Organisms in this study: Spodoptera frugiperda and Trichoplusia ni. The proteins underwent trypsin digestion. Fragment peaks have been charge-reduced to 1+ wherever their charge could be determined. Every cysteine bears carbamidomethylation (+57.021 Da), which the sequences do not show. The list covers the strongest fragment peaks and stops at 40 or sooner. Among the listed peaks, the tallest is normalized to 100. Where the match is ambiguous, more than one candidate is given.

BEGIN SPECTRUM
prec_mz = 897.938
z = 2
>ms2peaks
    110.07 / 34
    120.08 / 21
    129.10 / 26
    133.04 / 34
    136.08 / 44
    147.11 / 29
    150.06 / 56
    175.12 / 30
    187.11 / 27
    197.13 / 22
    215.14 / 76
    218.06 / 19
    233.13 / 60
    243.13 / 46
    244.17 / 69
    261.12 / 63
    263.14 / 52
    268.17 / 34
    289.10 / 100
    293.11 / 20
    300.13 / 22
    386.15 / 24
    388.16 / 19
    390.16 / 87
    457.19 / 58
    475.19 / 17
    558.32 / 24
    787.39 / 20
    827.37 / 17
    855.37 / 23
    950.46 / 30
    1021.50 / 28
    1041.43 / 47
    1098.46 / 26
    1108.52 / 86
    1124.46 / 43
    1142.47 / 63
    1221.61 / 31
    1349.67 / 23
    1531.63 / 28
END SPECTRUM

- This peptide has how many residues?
  It has 17 residues.

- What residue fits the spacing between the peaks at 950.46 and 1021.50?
  Spacing 71.04 -> alanine (A), residue mass 71.04.

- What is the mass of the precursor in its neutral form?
  1793.861 Da, where the mass equals 2 times (m/z − 1.00728).

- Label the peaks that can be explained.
  147.11,y1 +K
244.17,y2 +P
558.32,y5 +SNL
787.39,y7 +ND
950.46,y8 +Y
1021.50,y9 +A
1108.52,y10 +S
1221.61,y11 +I
1349.67,y13 +GA
187.11,b2 +VS
129.10,y1-H2O
268.17,b3-H2O
289.10,CGA internal
388.16,VCGA internal
133.04,Imm-C(cam)
136.08,Imm-Y

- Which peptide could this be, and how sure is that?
  VSVCGAISAYNDSNLPK (confidence 99%)